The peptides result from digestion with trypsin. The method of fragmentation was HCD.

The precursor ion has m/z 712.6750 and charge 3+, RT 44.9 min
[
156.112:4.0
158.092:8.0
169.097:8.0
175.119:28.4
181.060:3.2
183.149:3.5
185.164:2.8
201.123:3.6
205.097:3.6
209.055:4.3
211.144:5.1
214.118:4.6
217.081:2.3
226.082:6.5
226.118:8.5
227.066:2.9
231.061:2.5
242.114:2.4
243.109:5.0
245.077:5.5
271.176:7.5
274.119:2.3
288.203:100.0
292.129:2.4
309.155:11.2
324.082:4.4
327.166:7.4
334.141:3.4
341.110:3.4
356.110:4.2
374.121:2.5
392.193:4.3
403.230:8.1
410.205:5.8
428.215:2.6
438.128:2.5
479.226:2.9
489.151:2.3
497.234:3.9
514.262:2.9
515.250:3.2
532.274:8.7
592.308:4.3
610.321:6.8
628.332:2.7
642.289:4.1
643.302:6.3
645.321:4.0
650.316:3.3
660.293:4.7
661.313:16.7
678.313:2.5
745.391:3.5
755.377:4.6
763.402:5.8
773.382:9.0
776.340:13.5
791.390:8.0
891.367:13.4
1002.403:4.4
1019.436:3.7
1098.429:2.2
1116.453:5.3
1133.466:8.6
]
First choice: IPAGTTSYLVNQDDEEDLR
Reliability: toss-up, 50%
Competing matches: LPAGTTSYLVNQDDEEDLR (toss-up, 50%)
Precursor neutral mass: 2135.003 Da
Identified fragments under the best match:
158.092  y1-NH3+
169.097  internal PA
175.119  y1+
183.149  a2+
211.144  b2+
214.118  internal VN
217.081  internal DE-CO
226.118  internal PAG
227.066  internal DE-H2O
231.061  internal DD
243.109  internal NQ
245.077  internal DE
271.176  y2-NH3+
288.203  y2+
327.166  internal PAGT
356.110  internal DEE-H2O
374.121  internal DEE
403.230  y3+
428.215  internal PAGTT
514.262  y4-H2O+
515.250  y4-NH3+
532.274  y4+
610.321  b7-H2O+
628.332  b7+
643.302  y5-H2O+
661.313  y5+
763.402  a8+
773.382  b8-H2O+
776.340  y6+
791.390  b8+
891.367  y7+
1002.403  y8-NH3+
1019.436  y8+
1116.453  y9-NH3+
1133.466  y9+